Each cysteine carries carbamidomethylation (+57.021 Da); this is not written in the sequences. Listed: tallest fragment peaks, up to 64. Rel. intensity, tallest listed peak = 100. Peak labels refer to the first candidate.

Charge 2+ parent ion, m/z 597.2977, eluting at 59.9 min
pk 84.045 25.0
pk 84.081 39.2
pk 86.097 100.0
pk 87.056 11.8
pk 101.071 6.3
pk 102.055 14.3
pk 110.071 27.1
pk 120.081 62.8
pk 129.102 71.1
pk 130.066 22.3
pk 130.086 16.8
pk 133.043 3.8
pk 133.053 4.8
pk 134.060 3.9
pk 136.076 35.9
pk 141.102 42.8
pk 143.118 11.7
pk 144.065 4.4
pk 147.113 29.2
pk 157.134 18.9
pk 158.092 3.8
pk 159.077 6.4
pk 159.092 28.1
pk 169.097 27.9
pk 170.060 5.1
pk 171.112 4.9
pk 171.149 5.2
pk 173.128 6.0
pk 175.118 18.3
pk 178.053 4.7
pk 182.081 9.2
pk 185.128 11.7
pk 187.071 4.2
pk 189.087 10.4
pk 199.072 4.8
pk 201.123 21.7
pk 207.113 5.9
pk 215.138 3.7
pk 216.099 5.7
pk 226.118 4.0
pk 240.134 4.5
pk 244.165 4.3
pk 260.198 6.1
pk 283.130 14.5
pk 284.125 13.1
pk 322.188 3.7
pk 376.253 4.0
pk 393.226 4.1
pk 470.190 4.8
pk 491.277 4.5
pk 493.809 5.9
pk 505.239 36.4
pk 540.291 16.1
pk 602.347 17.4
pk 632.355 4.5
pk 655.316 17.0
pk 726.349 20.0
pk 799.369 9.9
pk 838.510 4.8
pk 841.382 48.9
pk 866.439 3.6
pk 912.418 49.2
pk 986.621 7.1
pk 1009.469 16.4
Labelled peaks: y1 175.118; y2 322.188; y3 393.226; y4 540.291; y5 655.316; y6 726.349; y7 841.382; y8 912.418; y9 1009.469; y9^2 505.239; b2 185.128; y1-NH3 158.092; a2 157.134; int(AP-CO) 141.102; int(AN[Deamidated]-CO) 159.077; int(AP) 169.097; int(AN[Deamidated]) 187.071; int(APA) 240.134; int(PAN[Deamidated]) 284.125; int(PAN[Deamidated]AD) 470.190; immonium L/I 86.097; immonium F 120.081
Candidate sequences:
1) IAPAN[Deamidated]ADFAFR [99%]
Modifications: deamidation on N5
Elemental formula: C55H80N14O16
Error: -5.7 ppm
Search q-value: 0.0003
From protein: Kallistatin (SERPINA4, P29622)
Observed mass: 1192.581 Da

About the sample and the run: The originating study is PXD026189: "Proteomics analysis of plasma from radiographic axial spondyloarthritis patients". The origin of the sample is Homo sapiens. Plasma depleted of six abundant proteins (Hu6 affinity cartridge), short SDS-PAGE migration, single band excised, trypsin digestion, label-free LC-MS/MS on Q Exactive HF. The protease here was trypsin. Tandem mass spectra were obtained on Q Exactive HF.